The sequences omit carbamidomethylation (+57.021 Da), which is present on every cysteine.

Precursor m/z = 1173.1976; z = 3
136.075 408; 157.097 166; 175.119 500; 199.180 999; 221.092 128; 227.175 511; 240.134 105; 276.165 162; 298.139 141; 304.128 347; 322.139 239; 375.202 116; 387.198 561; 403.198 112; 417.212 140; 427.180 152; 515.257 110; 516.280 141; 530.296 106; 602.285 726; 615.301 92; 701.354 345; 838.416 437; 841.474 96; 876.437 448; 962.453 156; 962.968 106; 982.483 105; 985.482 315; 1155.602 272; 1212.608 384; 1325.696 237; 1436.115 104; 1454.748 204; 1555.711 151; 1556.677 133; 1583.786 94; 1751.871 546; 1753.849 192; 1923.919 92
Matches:
  LIYGTVTEDNEDEDGDPAEELGGLFHVSQPDR | almost certain
Mods: none
Monoisotopic mass: 3516.5805 Da
Precursor error: -2.7 ppm
Bond coverage: 16 of 31
Protein's organism: Mus musculus
Neutral mass: 3516.571 Da
Stretches of unproven order: Y3-V6, T7-D14, G15-D16, P17-A18, G23-L24, P30-D31
What each peak is: 136.08 Imm-Y, 175.12 y1, 199.18 a2, 221.09 internal YG, 227.18 b2, 298.14 internal PAE, 304.13 internal YGT-H2O, 322.14 internal YGT, 375.20 internal GGLF, 387.20 y3, 427.18 internal PAEE, 515.26 y4, 530.30 b5-H2O, 602.29 y5, 701.35 y6, 838.42 y7, 876.44 y16 2+, 962.45 y18 2+, 985.48 y8, 1155.60 y10, 1212.61 y11, 1325.70 y12, 1436.12 y26 2+, 1454.75 y13, 1583.79 y14, 1751.87 y16, 1923.92 y18

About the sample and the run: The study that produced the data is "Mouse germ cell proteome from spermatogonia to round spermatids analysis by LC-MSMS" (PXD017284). Species: Mus musculus. Peptides were generated by digestion with trypsin. Fragmentation by HCD; spectra measured on Q Exactive HF.